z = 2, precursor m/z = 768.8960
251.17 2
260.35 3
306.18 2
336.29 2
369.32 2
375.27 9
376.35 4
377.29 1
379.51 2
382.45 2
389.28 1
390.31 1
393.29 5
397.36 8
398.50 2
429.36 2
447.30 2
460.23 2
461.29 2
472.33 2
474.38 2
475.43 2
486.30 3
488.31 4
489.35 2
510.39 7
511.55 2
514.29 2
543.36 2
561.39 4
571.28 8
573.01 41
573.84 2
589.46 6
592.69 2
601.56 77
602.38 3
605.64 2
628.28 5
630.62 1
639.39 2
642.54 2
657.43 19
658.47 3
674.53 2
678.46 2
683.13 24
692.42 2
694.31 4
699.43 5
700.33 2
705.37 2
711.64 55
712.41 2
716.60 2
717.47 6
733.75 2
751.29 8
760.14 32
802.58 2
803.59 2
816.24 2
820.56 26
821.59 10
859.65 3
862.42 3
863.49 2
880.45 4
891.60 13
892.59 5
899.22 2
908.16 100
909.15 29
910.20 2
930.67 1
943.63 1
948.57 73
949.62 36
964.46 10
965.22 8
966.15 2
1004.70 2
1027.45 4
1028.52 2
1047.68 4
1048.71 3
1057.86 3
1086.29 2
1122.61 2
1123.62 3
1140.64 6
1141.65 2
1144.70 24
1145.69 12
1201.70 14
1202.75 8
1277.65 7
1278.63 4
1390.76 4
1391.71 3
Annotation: 260.35 y2, 397.36 y3, 510.39 y4, 657.43 y5, 820.56 y6, 891.60 y7, 948.57 y8, 1047.68 y9, 1144.70 y10, 573.01 y10^2, 1201.70 y11, 601.56 y11^2, 683.13 y12^2, 711.64 y13^2, 336.29 b3, 393.29 b4, 717.47 b8, 880.45 b9, 1027.45 b10, 1140.64 b11, 1277.65 b12, 1390.76 b13, 802.58 y6-18, 375.27 b4-18, 472.33 b5-18, 571.28 b6-18, 628.28 b7-18, 699.43 b8-18, 862.42 b9-18, 1122.61 b11-18, 561.39 a6, 760.14 precursor-18^2, 398.50 y3 13C, 511.55 y4 13C, 658.47 y5 13C, 700.33 b8-18 13C, 821.59 y6 13C, 863.49 b9-18 13C, 892.59 y7 13C, 949.62 y8 13C, 1028.52 b10 13C, 1048.71 y9 13C, 1141.65 b11 13C, 1145.69 y10 13C, 1202.75 y11 13C, 1278.63 b12 13C, 1391.71 b13 13C
Peptide matches:
  DGYGPVGAYFLHLK (prob. 0.99)
Modified residues: none
Precursor error: +0.1 ppm
Residues the ladder does not order: none

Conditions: The study covers Bathymodiolus thermophilus and Bathymodiolus azoricus. Digestion of the proteins employed trypsin. Fragment tolerance: 0.5 m/z.